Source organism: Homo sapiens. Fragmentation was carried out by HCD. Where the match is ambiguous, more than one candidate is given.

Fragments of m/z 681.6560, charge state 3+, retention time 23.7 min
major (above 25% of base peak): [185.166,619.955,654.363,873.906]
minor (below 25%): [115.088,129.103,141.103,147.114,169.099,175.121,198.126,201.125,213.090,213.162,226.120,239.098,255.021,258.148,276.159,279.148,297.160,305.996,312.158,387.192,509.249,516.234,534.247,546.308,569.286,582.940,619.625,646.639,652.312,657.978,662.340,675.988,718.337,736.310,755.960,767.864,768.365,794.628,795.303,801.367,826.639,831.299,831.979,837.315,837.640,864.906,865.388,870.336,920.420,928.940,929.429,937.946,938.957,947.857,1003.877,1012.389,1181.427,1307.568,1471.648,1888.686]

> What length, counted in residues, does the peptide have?
The peptide is 17 residues long.

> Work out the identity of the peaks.
147.114 y(1), 276.159 y(2), 534.247 y(4), 662.340 y(5), 920.420 y(7), 1307.568 y(10), 718.337 y(11)²⁺, 767.864 y(12)²⁺, 873.906 y(14)²⁺, 582.940 y(14)³⁺, 937.946 y(15)²⁺, 657.978 y(16)³⁺, 169.099 b(2), 297.160 b(3), 509.249 b(5), 129.103 y(1)-H2O, 258.148 y(2)-H2O, 387.192 y(3)-H2O, 516.234 y(4)-H2O, 864.906 y(14)-H2O²⁺, 865.388 y(14)-NH3²⁺, 928.940 y(15)-H2O²⁺, 929.429 y(15)-NH3²⁺, 279.148 b(3)-H2O, 141.103 a(2), 675.988 precursor-NH3³⁺, 198.126 internal PQ-CO, 213.090 internal PD, 226.120 internal PQ, 312.158 internal PDV, 768.365 y(12)²⁺ isotope

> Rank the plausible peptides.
{"APQPDVKEEEEEKEEEK": "99%"}